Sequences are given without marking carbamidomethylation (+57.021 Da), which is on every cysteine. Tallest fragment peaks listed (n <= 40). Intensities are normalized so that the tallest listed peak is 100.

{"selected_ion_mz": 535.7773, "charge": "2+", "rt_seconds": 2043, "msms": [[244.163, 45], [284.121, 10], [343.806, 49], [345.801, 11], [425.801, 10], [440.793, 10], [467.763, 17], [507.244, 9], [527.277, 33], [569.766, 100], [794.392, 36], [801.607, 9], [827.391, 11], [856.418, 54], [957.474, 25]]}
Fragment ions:
* 244.16 = y2 +PK
* 527.28 = y5 +PAD
* 856.42 = y8 +SNQ
* 957.47 = y9 +T
* 827.39 = b8
Sequence: LTSNQPADPK
Reliability: fairly high, 90%
Chemical formula: C45H75N13O17
Theoretical neutral mass: 1069.5404 Da
Precursor error: -0.3 ppm
Share of listed intensity explained: 39%
Bond coverage: 4 of 9
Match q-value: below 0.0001
Protein match: Gluconolactonase (CPM_0109, A0A1N5SA42)
Location: 257-266
Taxon: Cuniculiplasma divulgatum
Measured neutral mass: 1069.540 Da
Stretches of unproven order: S3-Q5, P6-D8, P9-K10

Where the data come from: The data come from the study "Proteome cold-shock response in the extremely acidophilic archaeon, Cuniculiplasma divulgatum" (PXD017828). Taxonomy: Cuniculiplasma divulgatum. Sample conditions: strain: S5 (JCM 30642T); material: cells; medium: modified DSMZ medium 88. Digested with trypsin.